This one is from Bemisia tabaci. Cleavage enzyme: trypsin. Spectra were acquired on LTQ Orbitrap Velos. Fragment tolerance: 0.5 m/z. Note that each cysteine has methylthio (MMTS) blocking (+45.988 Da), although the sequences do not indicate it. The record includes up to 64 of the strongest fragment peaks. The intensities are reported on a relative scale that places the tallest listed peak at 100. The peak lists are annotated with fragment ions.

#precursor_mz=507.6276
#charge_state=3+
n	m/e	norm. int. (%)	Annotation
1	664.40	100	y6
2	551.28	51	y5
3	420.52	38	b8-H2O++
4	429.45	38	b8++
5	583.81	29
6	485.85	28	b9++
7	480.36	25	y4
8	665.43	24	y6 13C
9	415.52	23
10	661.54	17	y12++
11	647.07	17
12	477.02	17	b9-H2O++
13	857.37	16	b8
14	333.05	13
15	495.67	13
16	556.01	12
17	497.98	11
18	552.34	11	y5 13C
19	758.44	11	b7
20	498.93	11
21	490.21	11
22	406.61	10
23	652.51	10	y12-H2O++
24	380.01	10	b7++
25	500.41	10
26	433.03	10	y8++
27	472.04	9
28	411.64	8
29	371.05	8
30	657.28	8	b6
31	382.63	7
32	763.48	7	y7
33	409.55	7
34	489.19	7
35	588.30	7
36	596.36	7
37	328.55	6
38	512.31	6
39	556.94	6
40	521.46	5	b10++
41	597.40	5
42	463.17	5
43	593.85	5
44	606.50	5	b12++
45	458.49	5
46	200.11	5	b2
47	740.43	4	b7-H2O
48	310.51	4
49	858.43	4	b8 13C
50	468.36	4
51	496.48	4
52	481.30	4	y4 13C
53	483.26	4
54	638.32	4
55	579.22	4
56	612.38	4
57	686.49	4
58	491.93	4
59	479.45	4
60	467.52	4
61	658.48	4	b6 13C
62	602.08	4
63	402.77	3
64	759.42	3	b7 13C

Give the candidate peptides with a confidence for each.
AQKVTETVLAAVYK (prob. 99%)

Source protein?
Fructose-bisphosphate aldolase (BEMITA_LOCUS3829, A0A9P0A1T8), residues 202 to 215; number of other genes with the same peptide: 1.